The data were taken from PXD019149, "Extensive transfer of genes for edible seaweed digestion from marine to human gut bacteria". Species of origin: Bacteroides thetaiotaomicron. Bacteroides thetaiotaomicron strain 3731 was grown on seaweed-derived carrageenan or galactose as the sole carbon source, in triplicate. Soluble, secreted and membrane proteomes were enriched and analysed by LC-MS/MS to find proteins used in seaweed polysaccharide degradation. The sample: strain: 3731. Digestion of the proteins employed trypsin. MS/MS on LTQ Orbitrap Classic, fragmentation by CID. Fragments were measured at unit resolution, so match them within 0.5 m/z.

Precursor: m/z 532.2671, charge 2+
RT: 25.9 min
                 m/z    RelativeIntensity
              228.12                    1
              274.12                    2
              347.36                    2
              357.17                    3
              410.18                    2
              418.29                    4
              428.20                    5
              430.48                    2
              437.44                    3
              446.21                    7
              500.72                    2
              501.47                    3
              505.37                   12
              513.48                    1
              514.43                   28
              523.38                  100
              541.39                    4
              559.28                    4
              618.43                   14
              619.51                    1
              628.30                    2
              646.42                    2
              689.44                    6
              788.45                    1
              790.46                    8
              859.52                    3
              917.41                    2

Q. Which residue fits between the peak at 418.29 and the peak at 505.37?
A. A residue mass of 87.03, that of serine (S), matches the observed gap of 87.08.

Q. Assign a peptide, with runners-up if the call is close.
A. {"DGTTALSAAEK": 0.99}

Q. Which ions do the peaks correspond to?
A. 523.38 parent-H2O²⁺; 618.43 y6; 505.37 y5; 790.46 y8; 446.21 b5; 428.20 b5-H2O; 418.29 y4; 541.39 b6-H2O; 559.28 b6; 437.44 y9-H2O²⁺; 357.17 b4-H2O; 274.12 b3; 646.42 b7; 628.30 b7-H2O; 619.51 y6 M+1; 788.45 b9